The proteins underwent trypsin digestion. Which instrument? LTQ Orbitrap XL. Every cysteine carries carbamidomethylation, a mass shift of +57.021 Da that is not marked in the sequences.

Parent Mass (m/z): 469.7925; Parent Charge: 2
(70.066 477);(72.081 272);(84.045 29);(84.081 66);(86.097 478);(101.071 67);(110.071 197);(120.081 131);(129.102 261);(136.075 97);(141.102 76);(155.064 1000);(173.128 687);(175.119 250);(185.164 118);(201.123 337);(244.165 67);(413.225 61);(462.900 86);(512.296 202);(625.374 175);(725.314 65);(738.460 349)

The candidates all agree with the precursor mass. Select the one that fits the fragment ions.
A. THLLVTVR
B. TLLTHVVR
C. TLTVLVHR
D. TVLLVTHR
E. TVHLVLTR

Option D.

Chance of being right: 0.99
Fragment annotation: 72.081: Imm-V | 86.097: Imm-L/I | 110.071: Imm-H | 173.128: a2 | 175.119: y1 | 201.123: b2 | 413.225: y3 | 512.296: y4 | 625.374: y5 | 738.460: y6